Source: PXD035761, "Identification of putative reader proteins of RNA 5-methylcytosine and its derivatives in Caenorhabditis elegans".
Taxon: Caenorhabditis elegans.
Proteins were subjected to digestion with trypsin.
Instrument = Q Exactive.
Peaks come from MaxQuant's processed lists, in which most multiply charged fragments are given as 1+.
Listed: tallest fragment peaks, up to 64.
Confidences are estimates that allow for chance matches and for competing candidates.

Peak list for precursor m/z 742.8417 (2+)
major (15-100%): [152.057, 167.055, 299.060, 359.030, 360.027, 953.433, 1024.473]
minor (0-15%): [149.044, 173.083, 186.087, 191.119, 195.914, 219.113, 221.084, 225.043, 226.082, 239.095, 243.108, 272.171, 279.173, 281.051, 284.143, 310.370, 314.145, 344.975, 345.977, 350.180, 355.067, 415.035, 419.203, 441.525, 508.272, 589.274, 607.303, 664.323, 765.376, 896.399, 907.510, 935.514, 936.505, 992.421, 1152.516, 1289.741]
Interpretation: FANQAGMTGFGMPR (0.99)
Formula: C64H97N19O18S2
Mass error: -0.8 ppm
Cleavages seen: 9 of 13
Protein match: Calponin-like protein OV9M (clik-1, Q23050)
Protein's organism: Caenorhabditis elegans
Peak annotations: a2 191.119, b2 219.113, y2 272.171, int ANQ 314.145, b6 589.274, y5 607.303, y6 664.323, y7 765.376, y9 953.433, y10 1024.473, y11 1152.516